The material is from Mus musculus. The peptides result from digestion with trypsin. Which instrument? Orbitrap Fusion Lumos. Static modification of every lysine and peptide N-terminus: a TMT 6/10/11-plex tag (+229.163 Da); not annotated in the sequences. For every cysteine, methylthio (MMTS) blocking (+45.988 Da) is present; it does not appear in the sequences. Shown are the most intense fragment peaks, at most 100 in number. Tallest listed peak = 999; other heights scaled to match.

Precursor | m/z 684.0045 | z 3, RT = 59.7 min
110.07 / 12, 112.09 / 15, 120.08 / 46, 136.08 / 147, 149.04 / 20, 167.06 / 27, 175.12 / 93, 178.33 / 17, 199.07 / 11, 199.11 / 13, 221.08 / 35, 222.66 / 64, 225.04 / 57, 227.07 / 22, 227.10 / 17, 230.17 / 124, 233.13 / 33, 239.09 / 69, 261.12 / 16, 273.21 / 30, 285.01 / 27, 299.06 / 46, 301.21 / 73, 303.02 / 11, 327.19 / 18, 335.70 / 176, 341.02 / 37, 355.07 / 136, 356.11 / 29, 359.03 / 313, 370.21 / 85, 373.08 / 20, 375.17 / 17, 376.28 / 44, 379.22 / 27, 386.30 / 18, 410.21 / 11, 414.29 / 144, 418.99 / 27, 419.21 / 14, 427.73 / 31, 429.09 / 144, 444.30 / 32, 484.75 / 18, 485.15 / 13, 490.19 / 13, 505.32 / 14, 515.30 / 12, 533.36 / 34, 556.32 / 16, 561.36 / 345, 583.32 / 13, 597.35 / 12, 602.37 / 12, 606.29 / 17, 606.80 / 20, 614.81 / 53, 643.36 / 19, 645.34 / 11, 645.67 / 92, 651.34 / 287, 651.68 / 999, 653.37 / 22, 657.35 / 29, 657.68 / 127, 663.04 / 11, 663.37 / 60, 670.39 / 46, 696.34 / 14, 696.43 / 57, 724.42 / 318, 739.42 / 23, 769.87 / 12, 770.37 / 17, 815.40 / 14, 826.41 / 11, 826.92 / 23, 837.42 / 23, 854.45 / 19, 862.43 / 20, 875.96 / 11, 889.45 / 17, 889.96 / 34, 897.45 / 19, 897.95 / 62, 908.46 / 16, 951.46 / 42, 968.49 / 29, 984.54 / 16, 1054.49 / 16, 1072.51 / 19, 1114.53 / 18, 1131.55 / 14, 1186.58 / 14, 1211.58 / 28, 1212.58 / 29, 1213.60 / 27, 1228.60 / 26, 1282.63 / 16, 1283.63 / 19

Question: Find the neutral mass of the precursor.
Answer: 2048.992 Da, obtained as 3 × (m/z − 1.00728).

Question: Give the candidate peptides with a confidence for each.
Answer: ALFYPYNDS(+79.97)PELRR
Assignment confidence: confident

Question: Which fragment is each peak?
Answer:
175.12 y1
444.30 y3
222.66 y3++
335.70 y5++
301.21 b1
414.29 b2
561.36 b3
724.42 b4
984.54 b6
1213.60 b8
556.32 y4-NH3
653.37 y5-NH3
327.19 y5-NH3++
739.42 y6-H3PO4
370.21 y6-H3PO4++
854.45 y7-H3PO4
427.73 y7-H3PO4++
968.49 y8-H3PO4
484.75 y8-H3PO4++
1131.55 y9-H3PO4
1228.60 y10-H3PO4
614.81 y10-H3PO4++
696.34 y11-H3PO4++
769.87 y12-H3PO4++
826.41 y13-H3PO4++
1282.63 b9-H3PO4
273.21 a1
386.30 a2
533.36 a3
696.43 a4
651.34 parent-H3PO4+++
199.11 int(PE-CO)
227.10 int(PE)
233.13 int(YP-CO)
261.12 int(YP)
375.17 int(PYN)
490.19 int(PYND)
112.09 immonium R-NH3
120.08 immonium F
136.08 immonium Y
230.17 cleaved tag
770.37 y12-H3PO4++ isotope
1283.63 b9-H3PO4 isotope

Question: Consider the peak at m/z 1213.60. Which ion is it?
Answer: m/z 1213.60: b8, the first 8 residues (ALFYPYND), charge 1+.